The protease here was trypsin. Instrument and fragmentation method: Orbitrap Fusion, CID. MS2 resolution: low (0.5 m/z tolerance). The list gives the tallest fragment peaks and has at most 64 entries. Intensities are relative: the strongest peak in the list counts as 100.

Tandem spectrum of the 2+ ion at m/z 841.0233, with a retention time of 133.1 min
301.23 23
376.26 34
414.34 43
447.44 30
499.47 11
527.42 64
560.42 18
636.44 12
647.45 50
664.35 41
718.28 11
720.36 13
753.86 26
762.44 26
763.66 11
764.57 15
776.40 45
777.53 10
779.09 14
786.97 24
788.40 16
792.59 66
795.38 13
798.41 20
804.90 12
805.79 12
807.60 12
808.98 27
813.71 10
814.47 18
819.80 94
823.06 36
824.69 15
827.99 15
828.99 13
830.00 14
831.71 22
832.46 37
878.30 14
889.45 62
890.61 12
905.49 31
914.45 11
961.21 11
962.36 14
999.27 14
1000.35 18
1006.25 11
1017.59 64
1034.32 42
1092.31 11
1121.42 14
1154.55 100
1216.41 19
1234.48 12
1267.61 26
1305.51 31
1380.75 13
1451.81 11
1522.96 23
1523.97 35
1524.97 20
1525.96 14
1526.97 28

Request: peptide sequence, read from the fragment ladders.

The neutral mass is 1680.032 Da for the 2+ precursor at m/z 841.0233.

The y series is read from the C-terminus and starts from water plus a proton (19.018):
y1 376.26: +357.24 = K(+229.16)
y2 447.44: +71.18 = A
y3 560.42: +112.98 = L/I
y4 647.45: +87.03 = S
y5 776.40: +128.95 = E
y6 889.45: +113.05 = L/I
y7 1017.59: +128.14 = Q
y8 1154.55: +136.96 = H
y9 1267.61: +113.06 = L/I
y10 1380.75: +113.14 = L/I
Mass difference, last y ion to MH+: 300.29 = A with the terminal +229.16

b series (read from the N-terminus; start 1.007, a proton):
b1 301.23: +300.22 = A with the terminal +229.16
b2 414.34: +113.11 = L/I
b3 527.42: +113.08 = L/I
b4 664.35: +136.93 = H
b5 792.59: +128.24 = Q
b6 905.49: +112.90 = L/I
b8 1121.42: +215.93 = tentatively D + T, or E + S, order unknown
b10 1305.51: +184.09 = tentatively A + L/I, or P + S, order unknown
What is left from the last b ion to MH+ less water: 357.52 = K(+229.16)

Peptide match [TMT6plex]-ALLHQLESLAK[TMT6plex]; calc. mass 1680.034 Da. These steps cannot tell L from I.

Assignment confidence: very high
Identified fragments:
301.23,b1
376.26,y1
414.34,b2
447.44,y2
499.47,a3
527.42,b3
560.42,y3
636.44,a4
647.45,y4
664.35,b4
776.40,y5
777.53,y5 isotope
792.59,b5
832.46,precursor-H2O 2+
889.45,y6
890.61,y6 isotope
905.49,b6
1017.59,y7
1121.42,b8
1154.55,y8
1267.61,y9
1305.51,b10
1380.75,y10